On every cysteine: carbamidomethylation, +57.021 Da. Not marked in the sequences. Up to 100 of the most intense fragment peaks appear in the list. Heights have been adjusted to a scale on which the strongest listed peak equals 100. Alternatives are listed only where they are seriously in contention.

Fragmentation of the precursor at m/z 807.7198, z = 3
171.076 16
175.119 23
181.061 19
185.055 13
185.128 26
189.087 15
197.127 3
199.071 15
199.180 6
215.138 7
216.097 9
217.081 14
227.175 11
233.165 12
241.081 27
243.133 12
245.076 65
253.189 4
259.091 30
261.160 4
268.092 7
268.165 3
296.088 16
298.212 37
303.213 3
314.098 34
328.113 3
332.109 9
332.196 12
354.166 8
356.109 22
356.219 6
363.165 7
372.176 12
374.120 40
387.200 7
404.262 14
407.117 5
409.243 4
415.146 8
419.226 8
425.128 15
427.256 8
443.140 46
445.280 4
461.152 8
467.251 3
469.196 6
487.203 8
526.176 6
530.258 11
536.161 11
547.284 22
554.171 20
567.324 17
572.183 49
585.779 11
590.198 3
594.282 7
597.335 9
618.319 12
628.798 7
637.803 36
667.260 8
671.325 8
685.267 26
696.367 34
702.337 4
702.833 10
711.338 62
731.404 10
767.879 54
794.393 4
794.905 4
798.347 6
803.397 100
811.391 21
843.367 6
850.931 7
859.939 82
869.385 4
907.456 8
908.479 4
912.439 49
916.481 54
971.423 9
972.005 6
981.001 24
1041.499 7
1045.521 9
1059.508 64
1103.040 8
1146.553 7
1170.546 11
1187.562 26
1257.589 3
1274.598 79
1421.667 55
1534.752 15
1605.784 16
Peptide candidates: {"ESDEELLALFSQFTDEYTKR": "secure, 99%"}
Mods: none
Formula: C107H161N25O39
Calculated mass: 2420.1384 Da
Error: -0.3 ppm
Explained intensity: 84%
Backbone bonds with an ion: 19 of 19
Protein match: Porphobilinogen deaminase (hemC, P16616)
Protein positions: 207-226
Neutral mass: 2420.138 Da
Explained peaks:
175.12 y1
185.13 int. LA
189.09 a2
199.07 b2-18
199.18 int. LL-28
215.14 int. EL-28
216.10 int. SQ
217.08 b2
227.18 int. LL
233.17 int. LF-28
241.08 int. EE-18
243.13 int. EL
245.08 int. DE
259.09 int. EE
261.16 int. LF
298.21 int. LLA
303.21 y2
314.10 b3-18
332.11 b3
332.20 int. ALF
354.17 int. EEL-18
356.11 int. DEE-18
356.22 int. ELL
363.17 int. FSQ
372.18 int. EEL
374.12 int. DEE
404.26 y3
419.23 int. ALFS
427.26 int. ELLA
443.14 b4-18
445.28 int. LALF
461.15 b4
487.20 int. DEEL
530.26 y8^2+
567.32 y4
572.18 b5-18
585.78 y9-17^2+
590.20 b5
594.28 y9^2+
628.80 y10-18^2+
637.80 y10^2+
685.27 b6-18
696.37 y5
702.34 y11-18^2+
711.34 y11^2+
767.88 y12^2+
794.39 y13-18^2+
798.35 b7-18
803.40 y13^2+
811.39 y6
850.93 y14-18^2+
859.94 y14^2+
869.39 b8-18
912.44 y7
916.48 y15^2+
972.01 y16-18^2+
981.00 y16^2+
1041.50 y8-18
1045.52 y17^2+
1059.51 y8
1103.04 y18^2+
1146.55 y19^2+
1170.55 y9-17
1187.56 y9
1274.60 y10
1421.67 y11
1534.75 y12
1605.78 y13

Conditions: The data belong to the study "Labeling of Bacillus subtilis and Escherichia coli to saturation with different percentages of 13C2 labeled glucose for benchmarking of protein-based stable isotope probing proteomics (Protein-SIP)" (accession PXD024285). Species in the dataset: Escherichia coli and Bacillus subtilis subsp. subtilis 6051-HGW. Experimental condition: strain: ATCC 6051; material: cells; medium: Bacillus minimal medium with glucose; treatment: glucose-2-13C labeling; dose: 0% 13C2 glucose (natural abundance). Enzymatic digestion was performed using trypsin. The spectra come from Q Exactive Plus, and fragmentation was by HCD.